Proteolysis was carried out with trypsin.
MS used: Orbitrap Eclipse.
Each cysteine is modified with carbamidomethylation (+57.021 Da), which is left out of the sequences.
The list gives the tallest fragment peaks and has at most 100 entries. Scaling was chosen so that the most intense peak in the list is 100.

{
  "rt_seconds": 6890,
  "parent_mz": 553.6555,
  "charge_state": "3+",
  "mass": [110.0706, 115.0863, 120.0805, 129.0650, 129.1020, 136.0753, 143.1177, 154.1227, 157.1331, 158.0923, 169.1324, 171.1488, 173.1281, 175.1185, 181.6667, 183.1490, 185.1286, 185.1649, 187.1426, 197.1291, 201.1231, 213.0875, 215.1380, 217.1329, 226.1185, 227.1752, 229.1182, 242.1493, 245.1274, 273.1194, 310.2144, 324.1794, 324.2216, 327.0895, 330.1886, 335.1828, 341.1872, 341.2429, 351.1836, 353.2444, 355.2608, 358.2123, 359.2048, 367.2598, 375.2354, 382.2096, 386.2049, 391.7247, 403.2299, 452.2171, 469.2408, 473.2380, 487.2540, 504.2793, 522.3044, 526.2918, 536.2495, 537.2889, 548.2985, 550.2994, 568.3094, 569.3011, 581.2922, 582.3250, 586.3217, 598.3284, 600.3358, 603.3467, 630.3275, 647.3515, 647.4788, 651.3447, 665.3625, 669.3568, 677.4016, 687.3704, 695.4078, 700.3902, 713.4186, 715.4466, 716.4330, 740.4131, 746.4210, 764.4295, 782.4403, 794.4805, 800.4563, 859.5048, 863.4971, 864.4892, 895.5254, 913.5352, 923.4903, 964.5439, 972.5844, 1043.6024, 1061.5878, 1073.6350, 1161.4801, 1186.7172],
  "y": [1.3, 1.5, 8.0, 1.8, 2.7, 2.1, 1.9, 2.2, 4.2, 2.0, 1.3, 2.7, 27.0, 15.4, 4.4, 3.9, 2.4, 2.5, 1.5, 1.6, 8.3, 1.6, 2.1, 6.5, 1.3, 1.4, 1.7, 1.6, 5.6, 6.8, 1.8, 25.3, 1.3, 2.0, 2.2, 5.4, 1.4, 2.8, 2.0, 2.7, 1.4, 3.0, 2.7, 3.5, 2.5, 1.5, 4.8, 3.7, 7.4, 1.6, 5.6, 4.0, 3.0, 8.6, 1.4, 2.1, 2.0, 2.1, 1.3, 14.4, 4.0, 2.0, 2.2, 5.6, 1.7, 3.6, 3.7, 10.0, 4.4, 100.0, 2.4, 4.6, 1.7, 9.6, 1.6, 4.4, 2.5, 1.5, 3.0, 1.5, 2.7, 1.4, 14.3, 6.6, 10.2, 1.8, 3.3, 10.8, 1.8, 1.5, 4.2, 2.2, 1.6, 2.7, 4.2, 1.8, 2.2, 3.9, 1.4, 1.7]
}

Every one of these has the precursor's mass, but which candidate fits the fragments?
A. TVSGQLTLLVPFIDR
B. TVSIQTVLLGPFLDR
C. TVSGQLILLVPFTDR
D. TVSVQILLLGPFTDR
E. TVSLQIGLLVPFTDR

Option A. Matched b and y ions by option: 16 for A, 6 for B, 6 for C, 2 for D and 2 for E.

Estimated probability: 0.99
Assigned peaks: 120.08 (Imm-F); 158.09 (y(1)-NH3); 169.13 (int(VP-CO)); 173.13 (a(2)); 175.12 (y(1)); 187.14 (int(LT-CO)); 197.13 (int(VP)); 201.12 (b(2)); 215.14 (int(LT)); 217.13 (int(PF-CO)); 227.18 (int(LL)); 229.12 (int(ID)); 242.15 (int(QL)); 245.13 (int(PF)); 273.12 (y(2)-NH3); 310.21 (int(LVP)); 324.18 (y(5)++); 358.21 (int(PFI)); 386.20 (y(3)-NH3); 403.23 (y(3)); 473.24 (b(5)); 550.30 (y(4)); 568.31 (b(6)-H2O); 586.32 (b(6)); 630.33 (y(5)-NH3); 647.35 (y(5)); 669.36 (b(7)-H2O); 677.40 (y(12)-H2O++); 687.37 (b(7)); 746.42 (y(6)); 782.44 (b(8)-H2O); 800.46 (b(8)); 859.50 (y(7)); 895.53 (b(9)-H2O); 913.54 (b(9)); 972.58 (y(8)); 1073.64 (y(9)); 1186.72 (y(10))